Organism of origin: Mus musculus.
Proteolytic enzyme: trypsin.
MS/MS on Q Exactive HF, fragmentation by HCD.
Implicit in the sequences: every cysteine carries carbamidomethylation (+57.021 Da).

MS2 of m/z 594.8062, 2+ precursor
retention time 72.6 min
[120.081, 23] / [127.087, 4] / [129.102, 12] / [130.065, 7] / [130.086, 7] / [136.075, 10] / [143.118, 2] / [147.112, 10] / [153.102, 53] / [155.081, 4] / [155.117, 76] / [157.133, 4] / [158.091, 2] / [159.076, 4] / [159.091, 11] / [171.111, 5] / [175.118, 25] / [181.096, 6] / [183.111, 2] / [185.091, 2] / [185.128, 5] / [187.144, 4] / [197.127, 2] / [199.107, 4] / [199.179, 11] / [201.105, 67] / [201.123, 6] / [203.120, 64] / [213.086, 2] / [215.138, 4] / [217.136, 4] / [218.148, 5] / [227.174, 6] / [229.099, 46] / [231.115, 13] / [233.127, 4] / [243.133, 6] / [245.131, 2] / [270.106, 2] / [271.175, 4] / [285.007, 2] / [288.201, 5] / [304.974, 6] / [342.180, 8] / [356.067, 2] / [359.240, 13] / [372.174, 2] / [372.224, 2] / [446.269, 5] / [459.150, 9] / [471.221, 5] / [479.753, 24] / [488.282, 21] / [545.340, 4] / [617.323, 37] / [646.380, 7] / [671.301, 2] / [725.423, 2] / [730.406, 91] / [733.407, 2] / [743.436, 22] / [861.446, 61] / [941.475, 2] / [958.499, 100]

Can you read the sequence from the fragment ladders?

A precursor at m/z 594.8062 with charge 2+ means a neutral mass of 1187.598 Da.

With water plus a proton (19.018) as the starting point, the y ladder from the C-terminus reads:
y1 175.118: +156.100 = R
y2 288.201: +113.083 = L/I
y3 359.240: +71.039 = A
y4 488.282: +129.042 = E
y5 617.323: +129.041 = E
y6 730.406: +113.083 = L/I
y7 861.446: +131.040 = M
y8 958.499: +97.053 = P
Taking the last y ion from MH+ leaves 230.11 = perhaps E + T, or M + V (order unknown)

These steps get as far as (230.11 Da)PMLEEALR, leaving the gaps open. L = Leu or Ile.

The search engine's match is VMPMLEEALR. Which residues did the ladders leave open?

230.11 = VM (calculated 230.109)
Total: 1187.604 Da calculated, 1187.598 Da from the precursor.

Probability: 99%
Assignments: 175.118: y(1), 288.201: y(2), 359.240: y(3), 488.282: y(4), 617.323: y(5), 730.406: y(6), 861.446: y(7), 958.499: y(8), 479.753: y(8) 2+, 231.115: b(2), 158.091: y(1)-NH3, 271.175: y(2)-NH3, 941.475: y(8)-NH3, 203.120: a(2), 157.133: int(AL-CO), 185.128: int(AL), 201.105: int(MP-CO), 215.138: int(LE-CO), 217.136: int(ML-CO), 229.099: int(MP), 243.133: int(LE), 245.131: int(ML), 372.174: int(LEE), 671.301: int(PMLEEA)